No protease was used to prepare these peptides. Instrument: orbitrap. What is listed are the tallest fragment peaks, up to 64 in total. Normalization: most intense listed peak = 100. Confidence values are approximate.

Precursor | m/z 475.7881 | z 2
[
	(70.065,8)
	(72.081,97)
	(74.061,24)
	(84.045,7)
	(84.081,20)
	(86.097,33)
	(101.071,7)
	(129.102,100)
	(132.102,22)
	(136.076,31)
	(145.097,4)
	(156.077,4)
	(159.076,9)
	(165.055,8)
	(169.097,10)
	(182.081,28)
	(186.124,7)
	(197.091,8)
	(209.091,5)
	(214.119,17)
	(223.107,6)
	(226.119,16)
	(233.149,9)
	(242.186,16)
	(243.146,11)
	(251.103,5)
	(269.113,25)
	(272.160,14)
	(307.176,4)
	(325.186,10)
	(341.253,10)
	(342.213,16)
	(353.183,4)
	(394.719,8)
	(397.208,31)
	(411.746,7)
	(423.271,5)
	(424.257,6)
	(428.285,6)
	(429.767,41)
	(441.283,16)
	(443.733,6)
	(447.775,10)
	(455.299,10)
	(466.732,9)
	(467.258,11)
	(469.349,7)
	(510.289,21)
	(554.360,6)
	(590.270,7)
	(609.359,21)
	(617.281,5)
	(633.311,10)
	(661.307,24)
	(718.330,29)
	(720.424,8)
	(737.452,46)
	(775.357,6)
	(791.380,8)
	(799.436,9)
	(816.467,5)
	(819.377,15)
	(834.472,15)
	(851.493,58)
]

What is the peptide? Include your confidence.
#1 VNKVIKSY (confidence 0.99)

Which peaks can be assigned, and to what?
m/z 72.081: imm(V)
m/z 851.493: y7
m/z 737.452: y6
m/z 86.097: imm(L/I)
m/z 136.076: imm(Y)
m/z 397.208: y3
m/z 182.081: y1
m/z 269.113: y2
m/z 510.289: y4
m/z 609.359: y5
m/z 84.081: imm(K-17)
m/z 214.119: b2
m/z 441.283: b4
m/z 242.186: internal-IK
m/z 342.213: b3
m/z 834.472: y7-17
m/z 243.146: internal-NK
m/z 325.186: b3-17
m/z 455.299: internal-NKVI
m/z 341.253: internal-KVI
m/z 720.424: y6-17
m/z 197.091: b2-17
m/z 469.349: internal-KVIK
m/z 186.124: a2
m/z 554.360: b5
m/z 428.285: internal-VIKS
m/z 424.257: b4-17
m/z 251.103: y2-18
m/z 423.271: b4-18